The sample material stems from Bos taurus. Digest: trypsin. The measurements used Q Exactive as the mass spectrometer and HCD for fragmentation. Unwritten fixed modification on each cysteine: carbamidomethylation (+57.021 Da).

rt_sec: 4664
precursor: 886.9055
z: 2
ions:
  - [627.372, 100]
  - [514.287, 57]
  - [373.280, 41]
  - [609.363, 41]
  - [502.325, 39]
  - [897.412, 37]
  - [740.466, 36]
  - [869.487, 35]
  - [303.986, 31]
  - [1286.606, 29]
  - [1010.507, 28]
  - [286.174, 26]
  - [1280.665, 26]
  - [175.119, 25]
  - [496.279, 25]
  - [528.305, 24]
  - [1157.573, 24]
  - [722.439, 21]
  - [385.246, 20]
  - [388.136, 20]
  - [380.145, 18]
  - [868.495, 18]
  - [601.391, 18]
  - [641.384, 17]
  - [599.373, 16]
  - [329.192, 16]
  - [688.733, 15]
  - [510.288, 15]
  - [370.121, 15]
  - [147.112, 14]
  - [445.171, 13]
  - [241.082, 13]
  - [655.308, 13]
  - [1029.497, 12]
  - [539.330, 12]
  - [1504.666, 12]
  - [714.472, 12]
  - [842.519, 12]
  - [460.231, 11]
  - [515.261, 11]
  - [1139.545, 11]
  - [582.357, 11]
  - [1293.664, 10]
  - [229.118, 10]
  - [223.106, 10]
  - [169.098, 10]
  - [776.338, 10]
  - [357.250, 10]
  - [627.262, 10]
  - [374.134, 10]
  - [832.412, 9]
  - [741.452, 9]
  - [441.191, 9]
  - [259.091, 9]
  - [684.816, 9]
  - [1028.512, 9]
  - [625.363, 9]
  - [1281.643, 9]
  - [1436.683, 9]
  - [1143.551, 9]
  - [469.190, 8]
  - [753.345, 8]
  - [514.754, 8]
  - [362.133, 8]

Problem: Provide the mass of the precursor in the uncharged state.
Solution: Mass (neutral) 1771.796 Da, computed as (m/z − 1.00728) × 2.

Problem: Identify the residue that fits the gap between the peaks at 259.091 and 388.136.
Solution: Observed 129.045, residue mass 129.043, matched to glutamate (E).

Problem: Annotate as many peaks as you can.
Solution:
147.112 y1
897.412 y7
1010.507 y8
1157.573 y9
1286.606 y10
259.091 b2
388.136 b3
1139.545 y9-H2O
684.816 y11-NH3++
241.082 b2-H2O
370.121 b3-H2O
469.190 b4-H2O

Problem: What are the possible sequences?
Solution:
  EEEVEFLYNENMVK, probability 0.99

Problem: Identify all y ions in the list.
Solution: y1, y7, y8, y9 and y10.